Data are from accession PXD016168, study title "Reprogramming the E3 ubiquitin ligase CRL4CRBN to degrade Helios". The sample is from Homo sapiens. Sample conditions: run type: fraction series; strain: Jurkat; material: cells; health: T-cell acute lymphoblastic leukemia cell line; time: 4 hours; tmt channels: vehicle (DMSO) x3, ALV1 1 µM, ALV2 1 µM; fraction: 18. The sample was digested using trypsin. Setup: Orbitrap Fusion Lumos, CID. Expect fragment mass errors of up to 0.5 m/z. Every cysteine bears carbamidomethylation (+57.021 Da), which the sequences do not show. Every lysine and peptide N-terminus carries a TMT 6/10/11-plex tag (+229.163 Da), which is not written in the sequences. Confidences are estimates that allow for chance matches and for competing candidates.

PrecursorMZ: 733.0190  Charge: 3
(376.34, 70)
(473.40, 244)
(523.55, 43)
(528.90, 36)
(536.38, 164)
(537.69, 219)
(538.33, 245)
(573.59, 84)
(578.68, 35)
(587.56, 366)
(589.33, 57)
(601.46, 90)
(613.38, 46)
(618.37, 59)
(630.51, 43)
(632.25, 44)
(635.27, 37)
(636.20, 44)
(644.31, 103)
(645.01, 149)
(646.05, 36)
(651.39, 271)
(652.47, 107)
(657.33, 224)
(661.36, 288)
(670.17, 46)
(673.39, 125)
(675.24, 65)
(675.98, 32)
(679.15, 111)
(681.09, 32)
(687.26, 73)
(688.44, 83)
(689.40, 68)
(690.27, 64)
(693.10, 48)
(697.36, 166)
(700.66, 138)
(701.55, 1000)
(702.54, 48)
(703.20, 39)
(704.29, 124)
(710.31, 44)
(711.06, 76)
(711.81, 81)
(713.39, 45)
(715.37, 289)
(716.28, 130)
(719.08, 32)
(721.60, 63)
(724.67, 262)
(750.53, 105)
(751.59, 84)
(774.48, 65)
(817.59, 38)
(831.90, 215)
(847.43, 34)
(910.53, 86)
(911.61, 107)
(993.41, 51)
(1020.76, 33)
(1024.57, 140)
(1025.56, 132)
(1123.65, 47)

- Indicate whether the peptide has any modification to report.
  No modifications to list.

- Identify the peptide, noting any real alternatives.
  YSAHEQEVNCVDCK [high, 99%]

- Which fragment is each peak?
  587.56 -> b8²⁺ | 715.37 -> b10-H2O²⁺ | 651.39 -> y3 | 724.67 -> b10²⁺ | 473.40 -> b6²⁺ | 537.69 -> b7²⁺ | 536.38 -> y2 | 1024.57 -> y6 | 652.47 -> y3 M+1 | 911.61 -> b13²⁺ | 750.53 -> y4 | 644.31 -> b9²⁺ | 910.53 -> y5 | 573.59 -> y12³⁺ | 688.44 -> b4 | 376.34 -> y1 | 1123.65 -> y7 | 817.59 -> b5